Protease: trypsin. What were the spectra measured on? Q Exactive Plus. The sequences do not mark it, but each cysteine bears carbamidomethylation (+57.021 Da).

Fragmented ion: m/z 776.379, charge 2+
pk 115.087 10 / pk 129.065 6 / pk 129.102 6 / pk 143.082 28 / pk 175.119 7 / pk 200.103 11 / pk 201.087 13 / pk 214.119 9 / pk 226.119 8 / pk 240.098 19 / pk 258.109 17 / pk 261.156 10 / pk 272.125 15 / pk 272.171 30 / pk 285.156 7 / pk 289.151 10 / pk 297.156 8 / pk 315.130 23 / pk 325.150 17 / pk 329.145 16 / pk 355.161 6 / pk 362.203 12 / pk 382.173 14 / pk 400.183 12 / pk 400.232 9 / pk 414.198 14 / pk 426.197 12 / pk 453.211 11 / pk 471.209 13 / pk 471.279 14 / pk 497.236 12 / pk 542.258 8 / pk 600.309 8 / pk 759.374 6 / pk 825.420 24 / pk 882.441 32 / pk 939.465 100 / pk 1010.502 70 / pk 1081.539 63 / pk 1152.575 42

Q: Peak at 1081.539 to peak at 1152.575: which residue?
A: For a gap of 71.036, the match is alanine (A), with residue mass 71.037.

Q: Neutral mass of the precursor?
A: 1550.743 Da, found by subtracting 1.00728 from the m/z and multiplying the difference by 2.

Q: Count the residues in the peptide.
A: The peptide has 16 residues.

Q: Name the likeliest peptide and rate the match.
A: AAEQAAAGGPQEAQPR 0.99

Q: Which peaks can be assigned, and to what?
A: a2 = 115.087 | int AG = 129.065 | b2 = 143.082 | y1 = 175.119 | int QA = 200.103 | int AE = 201.087 | int AAA = 214.119 | int PQ = 226.119 | int EQ-H2O = 240.098 | int EQ = 258.109 | b3 = 272.125 | y2 = 272.171 | int AQP = 297.156 | int AEQ = 329.145 | int PQE = 355.161 | b4-H2O = 382.173 | b4 = 400.183 | y3 = 400.232 | int PQEA = 426.197 | b5-H2O = 453.211 | y10-NH3++ = 497.236 | b6 = 542.258 | y5 = 600.309 | y7 = 825.420 | y8 = 882.441 | y9 = 939.465 | y10 = 1010.502 | y11 = 1081.539 | y12 = 1152.575

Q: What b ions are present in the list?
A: b2, b3, b4 and b6.

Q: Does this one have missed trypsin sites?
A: It has none.